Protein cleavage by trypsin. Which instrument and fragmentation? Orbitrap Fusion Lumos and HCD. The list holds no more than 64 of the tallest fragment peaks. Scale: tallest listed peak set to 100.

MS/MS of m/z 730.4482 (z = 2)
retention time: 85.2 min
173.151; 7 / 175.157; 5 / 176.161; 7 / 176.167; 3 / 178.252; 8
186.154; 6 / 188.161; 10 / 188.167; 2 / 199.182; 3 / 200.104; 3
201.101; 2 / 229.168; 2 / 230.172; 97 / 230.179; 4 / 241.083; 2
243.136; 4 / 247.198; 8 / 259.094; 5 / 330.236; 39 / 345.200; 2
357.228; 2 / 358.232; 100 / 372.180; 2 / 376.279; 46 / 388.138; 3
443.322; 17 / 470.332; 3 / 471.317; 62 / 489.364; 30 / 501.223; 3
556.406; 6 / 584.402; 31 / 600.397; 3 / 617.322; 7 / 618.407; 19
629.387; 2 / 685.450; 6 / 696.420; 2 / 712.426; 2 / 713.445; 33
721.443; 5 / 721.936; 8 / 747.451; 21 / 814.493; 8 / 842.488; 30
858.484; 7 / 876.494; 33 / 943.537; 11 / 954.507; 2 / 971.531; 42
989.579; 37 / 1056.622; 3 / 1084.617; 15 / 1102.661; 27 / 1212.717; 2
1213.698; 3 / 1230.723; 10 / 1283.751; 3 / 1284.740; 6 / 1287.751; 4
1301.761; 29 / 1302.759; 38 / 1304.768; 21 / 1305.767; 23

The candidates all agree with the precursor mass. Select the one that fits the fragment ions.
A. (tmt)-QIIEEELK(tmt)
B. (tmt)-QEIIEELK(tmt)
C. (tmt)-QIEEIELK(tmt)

(tmt)-QIIEEELK(tmt), option A. How many b and y ions does each candidate match? 14 for A, 10 for B and 10 for C.

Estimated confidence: 99%
What each peak is: b1 = 358.232; whole tag = 230.172; b2 = 471.317; y1 = 376.279; b6 = 971.531; a1 = 330.236; y6 = 989.579; b4 = 713.445; y5 = 876.494; b3 = 584.402; b5 = 842.488; y2 = 489.364; y7 = 1102.661; y4 = 747.451; y3 = 618.407; a2 = 443.322; b7 = 1084.617; a6 = 943.537; precursor-NH3²⁺ = 721.936; a5 = 814.493; y5-H2O = 858.484; a3 = 556.406; a4 = 685.450; int. EE = 259.094; precursor-H2O²⁺ = 721.443; int. IE = 243.136; y3-H2O = 600.397; int. IEEE = 501.223; int. EEE = 388.138; a7 = 1056.622; int. IEE = 372.180; int. EE-H2O = 241.083; b6-NH3 = 954.507; b4-NH3 = 696.420